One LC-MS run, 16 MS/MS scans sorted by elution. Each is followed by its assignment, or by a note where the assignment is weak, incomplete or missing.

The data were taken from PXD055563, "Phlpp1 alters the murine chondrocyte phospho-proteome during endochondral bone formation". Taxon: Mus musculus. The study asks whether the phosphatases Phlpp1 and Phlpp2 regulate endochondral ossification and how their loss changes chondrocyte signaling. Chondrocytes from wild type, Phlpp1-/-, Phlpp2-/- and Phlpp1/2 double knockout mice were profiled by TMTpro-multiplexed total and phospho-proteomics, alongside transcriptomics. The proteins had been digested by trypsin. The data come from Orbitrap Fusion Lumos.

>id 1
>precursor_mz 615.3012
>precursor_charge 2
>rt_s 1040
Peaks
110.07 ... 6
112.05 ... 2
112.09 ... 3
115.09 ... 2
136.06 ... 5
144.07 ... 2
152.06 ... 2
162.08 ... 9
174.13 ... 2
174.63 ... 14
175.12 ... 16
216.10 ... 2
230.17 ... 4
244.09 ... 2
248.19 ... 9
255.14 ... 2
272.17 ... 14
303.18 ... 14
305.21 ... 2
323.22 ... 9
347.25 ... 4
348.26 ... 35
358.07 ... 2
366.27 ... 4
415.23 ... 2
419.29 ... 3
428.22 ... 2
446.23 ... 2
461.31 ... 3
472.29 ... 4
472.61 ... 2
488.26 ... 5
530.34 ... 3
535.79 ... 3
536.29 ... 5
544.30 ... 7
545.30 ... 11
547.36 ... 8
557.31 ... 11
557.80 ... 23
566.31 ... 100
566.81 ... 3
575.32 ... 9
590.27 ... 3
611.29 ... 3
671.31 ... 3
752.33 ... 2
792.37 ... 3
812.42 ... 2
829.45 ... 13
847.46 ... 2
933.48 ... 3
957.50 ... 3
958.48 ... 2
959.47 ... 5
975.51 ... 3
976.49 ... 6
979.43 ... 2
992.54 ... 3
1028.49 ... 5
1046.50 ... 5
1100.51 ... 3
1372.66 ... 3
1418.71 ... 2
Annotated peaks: y1 (175.12), y3 (303.18), b1 (461.31), y7-H3PO4 (671.31), b2-H3PO4 (530.34), b2-NH3 (611.29), b5-H3PO4 (829.45), b5-H3PO4++ (415.23), b7-H3PO4 (957.50), precursor-H3PO4++ (566.31), internal-DAG (244.09), imm(R-NH3) (112.09), cleaved tag (305.21)
Proposed peptide: (+304.21)-RS(+79.97)PSDAGR - 60% or something else - 40%

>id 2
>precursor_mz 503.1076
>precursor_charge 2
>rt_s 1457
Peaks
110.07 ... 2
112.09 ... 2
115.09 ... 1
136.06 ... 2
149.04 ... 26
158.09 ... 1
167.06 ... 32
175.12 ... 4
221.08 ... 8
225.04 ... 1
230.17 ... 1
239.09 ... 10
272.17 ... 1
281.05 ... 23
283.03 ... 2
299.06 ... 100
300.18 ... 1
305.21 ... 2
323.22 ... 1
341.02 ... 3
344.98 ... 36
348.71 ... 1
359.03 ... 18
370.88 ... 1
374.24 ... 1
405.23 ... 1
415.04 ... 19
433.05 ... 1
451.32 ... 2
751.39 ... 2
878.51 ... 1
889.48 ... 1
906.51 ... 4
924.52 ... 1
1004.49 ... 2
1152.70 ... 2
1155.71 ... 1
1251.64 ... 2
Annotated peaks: none made
Proposed peptide: unassigned

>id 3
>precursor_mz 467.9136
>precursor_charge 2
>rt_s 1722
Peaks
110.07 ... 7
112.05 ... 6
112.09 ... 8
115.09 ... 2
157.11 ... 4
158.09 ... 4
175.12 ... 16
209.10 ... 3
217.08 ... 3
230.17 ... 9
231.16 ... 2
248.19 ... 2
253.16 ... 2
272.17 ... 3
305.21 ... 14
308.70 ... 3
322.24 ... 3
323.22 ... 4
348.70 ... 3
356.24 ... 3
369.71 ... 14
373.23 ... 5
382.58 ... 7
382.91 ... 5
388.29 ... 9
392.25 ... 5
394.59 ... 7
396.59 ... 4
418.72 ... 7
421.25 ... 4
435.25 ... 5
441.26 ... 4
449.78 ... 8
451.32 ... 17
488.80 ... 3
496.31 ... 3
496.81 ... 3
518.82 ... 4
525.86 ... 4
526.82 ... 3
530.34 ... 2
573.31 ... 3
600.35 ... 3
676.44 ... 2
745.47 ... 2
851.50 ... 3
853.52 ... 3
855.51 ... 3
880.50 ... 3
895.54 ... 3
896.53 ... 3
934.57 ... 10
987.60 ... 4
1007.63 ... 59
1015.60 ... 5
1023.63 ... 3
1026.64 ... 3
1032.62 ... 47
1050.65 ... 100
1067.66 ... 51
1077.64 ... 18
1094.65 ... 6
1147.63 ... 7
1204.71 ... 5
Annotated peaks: none made
Proposed peptide: unknown

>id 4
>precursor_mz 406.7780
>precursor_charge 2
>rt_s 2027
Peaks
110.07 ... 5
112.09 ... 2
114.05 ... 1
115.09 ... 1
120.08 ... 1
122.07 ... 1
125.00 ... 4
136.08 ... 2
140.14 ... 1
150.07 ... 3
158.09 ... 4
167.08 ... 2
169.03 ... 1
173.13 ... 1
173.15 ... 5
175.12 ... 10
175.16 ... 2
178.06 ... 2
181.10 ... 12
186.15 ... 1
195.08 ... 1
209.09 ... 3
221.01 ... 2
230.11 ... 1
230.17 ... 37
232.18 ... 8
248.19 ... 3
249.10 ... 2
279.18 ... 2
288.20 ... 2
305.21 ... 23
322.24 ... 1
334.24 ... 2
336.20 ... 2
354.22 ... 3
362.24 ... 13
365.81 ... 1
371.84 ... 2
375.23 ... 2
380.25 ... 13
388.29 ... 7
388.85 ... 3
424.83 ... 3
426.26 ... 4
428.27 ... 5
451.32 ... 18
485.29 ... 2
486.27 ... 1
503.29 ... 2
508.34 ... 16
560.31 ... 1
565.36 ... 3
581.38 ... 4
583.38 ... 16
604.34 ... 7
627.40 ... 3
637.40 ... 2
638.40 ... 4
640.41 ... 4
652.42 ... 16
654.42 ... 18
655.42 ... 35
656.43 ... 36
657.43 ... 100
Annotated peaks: none made
Proposed peptide: no reliable match

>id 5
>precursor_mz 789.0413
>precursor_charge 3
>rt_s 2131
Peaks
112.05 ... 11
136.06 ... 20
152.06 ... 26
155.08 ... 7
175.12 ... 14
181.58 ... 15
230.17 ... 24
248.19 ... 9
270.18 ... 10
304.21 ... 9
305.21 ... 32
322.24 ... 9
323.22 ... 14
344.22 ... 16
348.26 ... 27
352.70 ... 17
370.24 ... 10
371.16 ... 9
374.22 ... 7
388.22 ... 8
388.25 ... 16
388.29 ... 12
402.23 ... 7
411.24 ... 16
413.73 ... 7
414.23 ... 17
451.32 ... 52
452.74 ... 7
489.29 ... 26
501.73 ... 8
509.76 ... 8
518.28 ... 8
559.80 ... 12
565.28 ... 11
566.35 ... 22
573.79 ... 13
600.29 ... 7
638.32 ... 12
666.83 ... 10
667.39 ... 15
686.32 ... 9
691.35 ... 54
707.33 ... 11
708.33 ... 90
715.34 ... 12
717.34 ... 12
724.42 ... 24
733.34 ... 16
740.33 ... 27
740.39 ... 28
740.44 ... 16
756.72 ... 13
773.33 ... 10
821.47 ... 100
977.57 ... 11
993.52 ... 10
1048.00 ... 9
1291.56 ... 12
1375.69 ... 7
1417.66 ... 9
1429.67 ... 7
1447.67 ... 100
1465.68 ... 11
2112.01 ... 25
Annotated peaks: none made
Proposed peptide: no peptide assigned

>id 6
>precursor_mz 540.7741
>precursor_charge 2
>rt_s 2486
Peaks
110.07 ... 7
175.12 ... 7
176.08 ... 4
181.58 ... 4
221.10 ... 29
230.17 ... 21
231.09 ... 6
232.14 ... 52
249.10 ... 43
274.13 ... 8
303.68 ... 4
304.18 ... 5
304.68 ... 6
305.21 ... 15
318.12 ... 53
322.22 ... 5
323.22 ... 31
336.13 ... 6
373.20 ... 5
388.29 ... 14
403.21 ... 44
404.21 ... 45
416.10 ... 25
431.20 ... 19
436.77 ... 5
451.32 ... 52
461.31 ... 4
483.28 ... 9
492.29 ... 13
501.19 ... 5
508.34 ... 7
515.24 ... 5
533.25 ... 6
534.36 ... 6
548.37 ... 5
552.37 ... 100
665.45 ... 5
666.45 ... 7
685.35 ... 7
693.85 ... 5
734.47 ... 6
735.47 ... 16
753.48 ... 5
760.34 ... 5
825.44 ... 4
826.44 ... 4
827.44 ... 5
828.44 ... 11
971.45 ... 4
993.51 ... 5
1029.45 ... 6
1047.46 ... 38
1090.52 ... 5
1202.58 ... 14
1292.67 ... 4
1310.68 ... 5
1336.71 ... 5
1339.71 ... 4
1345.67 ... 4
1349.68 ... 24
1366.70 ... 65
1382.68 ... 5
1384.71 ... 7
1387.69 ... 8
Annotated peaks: none made
Proposed peptide: unassigned

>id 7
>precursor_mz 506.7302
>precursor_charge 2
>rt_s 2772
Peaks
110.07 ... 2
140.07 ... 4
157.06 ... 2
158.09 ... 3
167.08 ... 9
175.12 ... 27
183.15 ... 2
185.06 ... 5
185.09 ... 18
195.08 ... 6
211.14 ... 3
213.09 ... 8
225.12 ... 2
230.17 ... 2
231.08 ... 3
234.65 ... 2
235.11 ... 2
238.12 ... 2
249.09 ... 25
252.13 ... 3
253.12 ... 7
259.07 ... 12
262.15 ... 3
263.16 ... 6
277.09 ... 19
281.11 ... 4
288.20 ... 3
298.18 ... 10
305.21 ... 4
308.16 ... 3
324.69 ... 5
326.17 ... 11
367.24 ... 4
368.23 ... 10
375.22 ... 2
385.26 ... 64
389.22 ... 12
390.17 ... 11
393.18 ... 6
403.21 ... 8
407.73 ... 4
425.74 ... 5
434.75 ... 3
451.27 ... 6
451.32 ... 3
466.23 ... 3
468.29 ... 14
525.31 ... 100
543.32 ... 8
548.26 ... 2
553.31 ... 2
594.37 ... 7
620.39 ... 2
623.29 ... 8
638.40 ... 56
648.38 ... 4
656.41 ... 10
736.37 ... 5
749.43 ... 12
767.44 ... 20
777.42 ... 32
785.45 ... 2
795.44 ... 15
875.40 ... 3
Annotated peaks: none made
Proposed peptide: none found

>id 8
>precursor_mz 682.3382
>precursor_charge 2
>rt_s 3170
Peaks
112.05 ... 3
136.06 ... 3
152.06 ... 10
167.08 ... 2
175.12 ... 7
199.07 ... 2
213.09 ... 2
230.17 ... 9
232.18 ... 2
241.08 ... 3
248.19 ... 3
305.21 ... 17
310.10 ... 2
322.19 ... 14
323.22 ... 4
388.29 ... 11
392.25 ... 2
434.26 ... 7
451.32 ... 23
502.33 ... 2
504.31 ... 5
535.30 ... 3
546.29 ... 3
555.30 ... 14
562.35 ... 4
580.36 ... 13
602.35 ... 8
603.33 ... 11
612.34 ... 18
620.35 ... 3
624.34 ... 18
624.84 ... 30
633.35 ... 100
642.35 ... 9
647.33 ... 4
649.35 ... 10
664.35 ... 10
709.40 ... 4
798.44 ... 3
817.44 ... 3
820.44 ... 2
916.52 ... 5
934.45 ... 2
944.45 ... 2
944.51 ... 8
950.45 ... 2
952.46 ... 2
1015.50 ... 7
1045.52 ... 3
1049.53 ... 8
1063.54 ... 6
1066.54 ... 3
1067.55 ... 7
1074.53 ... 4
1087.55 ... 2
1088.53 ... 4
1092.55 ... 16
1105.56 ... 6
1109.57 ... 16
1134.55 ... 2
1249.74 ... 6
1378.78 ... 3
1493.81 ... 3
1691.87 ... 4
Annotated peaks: none made
Proposed peptide: not identified

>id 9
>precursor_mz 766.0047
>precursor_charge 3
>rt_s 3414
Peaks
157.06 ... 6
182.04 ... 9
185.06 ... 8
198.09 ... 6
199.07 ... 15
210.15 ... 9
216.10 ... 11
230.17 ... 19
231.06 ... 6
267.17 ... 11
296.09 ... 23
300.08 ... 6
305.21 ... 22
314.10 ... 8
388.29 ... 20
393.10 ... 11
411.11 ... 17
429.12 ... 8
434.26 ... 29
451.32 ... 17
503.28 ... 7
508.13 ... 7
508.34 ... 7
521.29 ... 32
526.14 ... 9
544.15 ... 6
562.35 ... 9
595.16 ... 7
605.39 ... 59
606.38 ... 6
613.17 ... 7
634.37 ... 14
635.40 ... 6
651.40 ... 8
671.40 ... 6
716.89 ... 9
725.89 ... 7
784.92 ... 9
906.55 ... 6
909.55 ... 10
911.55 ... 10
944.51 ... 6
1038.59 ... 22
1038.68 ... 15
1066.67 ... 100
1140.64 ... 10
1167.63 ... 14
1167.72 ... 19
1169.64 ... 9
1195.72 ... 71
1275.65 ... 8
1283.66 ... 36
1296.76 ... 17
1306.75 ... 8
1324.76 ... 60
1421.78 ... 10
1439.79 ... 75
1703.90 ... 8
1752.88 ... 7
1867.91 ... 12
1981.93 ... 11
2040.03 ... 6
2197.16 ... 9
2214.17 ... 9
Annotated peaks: none made
Proposed peptide: none found

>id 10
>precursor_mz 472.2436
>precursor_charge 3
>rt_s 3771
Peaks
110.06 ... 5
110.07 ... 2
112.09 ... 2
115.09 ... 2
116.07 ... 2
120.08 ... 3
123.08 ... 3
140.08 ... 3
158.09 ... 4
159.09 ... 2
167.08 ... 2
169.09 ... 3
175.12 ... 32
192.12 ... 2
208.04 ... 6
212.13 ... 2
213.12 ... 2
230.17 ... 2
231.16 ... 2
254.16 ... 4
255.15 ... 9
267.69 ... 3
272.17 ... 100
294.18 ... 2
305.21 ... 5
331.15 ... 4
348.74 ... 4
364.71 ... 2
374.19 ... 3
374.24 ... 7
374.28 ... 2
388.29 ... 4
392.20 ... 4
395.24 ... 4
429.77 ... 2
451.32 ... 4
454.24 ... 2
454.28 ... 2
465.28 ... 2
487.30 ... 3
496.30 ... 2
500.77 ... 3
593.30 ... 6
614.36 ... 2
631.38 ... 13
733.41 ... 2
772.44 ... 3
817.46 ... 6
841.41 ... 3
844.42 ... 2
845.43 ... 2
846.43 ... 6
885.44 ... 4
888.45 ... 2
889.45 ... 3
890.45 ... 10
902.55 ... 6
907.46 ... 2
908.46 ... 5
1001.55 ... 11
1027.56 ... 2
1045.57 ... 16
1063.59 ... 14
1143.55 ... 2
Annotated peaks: y1 (175.12), y2 (272.17), b1++ (231.16), b6 (1143.55), y1-NH3 (158.09), y2-H2O (254.16), y2-NH3 (255.15), b3-H3PO4 (631.38), b4-H3PO4 (817.46), b6-H3PO4 (1045.57), imm(R-NH3) (112.09), imm(W) (159.09), cleaved tag (305.21)
Proposed peptide: (+304.21)-RTS(+79.97)WIDPR - 60% or (+304.21)-RT(+79.97)SWIDPR - 30%

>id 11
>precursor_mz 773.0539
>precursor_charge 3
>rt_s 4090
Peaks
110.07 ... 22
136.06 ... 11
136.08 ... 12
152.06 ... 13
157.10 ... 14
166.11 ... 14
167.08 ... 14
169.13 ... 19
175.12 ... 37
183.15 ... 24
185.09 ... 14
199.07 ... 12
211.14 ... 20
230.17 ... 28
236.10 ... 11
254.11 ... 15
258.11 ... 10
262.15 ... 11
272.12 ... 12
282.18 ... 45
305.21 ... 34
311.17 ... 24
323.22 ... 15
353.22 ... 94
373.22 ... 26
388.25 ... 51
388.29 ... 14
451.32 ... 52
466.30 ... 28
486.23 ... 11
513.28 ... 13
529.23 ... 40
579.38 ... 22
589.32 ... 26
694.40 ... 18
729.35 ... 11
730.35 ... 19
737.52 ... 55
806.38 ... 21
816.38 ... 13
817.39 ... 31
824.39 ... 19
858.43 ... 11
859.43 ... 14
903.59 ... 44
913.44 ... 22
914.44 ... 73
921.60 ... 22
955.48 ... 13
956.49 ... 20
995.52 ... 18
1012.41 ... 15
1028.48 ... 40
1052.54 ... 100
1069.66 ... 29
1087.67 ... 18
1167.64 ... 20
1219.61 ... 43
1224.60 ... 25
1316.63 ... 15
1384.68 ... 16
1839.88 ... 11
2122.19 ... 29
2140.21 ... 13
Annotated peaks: none made
Proposed peptide: no peptide assigned

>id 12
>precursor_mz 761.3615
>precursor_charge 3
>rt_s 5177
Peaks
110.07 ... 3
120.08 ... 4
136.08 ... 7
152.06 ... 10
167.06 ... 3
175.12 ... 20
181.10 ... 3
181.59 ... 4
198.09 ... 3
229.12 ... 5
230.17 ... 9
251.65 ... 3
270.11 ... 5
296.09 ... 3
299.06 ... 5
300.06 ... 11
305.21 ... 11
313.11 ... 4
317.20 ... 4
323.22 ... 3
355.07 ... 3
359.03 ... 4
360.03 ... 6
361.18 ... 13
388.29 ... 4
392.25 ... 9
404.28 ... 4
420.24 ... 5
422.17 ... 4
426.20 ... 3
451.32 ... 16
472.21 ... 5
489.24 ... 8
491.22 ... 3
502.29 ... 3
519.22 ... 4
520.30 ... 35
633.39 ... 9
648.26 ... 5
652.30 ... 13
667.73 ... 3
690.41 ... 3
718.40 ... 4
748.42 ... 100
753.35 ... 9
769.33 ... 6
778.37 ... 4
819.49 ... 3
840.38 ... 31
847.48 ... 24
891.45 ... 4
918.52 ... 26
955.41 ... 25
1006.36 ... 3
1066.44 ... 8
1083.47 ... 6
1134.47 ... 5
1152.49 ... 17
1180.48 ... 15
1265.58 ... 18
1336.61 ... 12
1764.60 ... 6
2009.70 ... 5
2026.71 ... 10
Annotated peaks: none made
Proposed peptide: no reliable match

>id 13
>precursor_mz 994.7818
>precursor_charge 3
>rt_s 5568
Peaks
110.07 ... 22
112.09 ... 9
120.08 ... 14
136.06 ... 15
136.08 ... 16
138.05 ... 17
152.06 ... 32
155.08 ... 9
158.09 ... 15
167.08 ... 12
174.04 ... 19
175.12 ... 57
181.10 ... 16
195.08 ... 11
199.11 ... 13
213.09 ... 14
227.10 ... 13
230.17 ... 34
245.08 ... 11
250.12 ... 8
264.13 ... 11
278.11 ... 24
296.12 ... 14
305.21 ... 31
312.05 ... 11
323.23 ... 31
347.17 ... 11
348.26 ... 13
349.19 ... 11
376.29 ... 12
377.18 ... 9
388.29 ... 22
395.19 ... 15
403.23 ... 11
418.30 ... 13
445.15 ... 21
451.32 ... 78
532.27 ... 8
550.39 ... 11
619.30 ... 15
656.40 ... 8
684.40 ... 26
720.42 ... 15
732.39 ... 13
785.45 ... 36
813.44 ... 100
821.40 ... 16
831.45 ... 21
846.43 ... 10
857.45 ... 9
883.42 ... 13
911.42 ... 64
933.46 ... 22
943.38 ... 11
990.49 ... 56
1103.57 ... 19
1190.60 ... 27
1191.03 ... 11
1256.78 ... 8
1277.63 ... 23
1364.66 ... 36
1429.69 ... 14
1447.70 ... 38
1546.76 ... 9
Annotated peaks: none made
Proposed peptide: unidentified

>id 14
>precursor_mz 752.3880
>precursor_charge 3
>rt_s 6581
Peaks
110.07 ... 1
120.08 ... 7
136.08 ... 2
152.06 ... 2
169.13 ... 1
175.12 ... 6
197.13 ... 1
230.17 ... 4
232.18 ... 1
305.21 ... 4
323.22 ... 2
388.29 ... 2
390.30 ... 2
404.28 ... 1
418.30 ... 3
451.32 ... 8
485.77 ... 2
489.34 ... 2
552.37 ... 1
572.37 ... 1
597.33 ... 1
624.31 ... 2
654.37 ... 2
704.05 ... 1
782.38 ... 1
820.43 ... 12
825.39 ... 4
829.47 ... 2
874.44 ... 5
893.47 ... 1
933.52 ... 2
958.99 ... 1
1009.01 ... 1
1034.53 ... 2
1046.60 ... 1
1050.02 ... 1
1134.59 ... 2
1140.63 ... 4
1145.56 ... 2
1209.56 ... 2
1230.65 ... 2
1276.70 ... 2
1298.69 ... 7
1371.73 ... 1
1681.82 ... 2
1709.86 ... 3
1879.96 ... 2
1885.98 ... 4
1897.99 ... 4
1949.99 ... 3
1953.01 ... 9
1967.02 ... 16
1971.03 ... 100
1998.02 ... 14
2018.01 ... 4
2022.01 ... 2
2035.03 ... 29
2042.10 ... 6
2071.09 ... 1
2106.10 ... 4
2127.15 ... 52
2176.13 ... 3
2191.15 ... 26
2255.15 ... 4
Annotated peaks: none made
Proposed peptide: unidentified

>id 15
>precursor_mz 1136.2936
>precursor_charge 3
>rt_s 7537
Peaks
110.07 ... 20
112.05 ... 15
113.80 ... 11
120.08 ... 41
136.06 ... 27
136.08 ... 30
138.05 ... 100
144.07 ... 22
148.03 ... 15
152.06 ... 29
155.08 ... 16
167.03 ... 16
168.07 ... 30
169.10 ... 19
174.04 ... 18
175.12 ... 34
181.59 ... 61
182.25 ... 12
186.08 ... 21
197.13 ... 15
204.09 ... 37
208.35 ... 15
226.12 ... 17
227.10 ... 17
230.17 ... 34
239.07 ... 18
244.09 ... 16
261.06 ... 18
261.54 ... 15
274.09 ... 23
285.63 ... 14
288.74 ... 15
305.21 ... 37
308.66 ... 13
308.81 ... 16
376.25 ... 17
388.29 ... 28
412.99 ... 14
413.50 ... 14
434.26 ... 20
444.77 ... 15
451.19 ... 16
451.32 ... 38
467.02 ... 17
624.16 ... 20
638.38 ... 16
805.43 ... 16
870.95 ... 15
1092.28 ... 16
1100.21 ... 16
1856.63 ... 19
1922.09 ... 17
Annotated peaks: none made
Proposed peptide: no confident match

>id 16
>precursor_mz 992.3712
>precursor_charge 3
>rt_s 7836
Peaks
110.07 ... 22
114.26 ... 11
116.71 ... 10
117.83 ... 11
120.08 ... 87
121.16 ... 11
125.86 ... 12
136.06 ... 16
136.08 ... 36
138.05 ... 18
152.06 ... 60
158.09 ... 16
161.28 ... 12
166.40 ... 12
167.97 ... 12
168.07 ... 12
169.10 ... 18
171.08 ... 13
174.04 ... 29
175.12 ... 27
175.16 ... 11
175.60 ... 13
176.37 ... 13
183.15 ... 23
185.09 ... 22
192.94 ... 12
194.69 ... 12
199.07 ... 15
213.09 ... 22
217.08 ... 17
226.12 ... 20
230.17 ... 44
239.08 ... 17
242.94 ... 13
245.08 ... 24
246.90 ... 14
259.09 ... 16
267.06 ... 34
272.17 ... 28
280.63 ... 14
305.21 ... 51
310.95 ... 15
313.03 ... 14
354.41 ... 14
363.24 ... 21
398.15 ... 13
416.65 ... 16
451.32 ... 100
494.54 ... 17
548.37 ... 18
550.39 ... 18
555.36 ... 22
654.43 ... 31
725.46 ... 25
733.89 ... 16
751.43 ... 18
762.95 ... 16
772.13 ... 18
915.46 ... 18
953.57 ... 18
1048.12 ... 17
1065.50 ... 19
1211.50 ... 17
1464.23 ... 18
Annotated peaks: none made
Proposed peptide: no confident match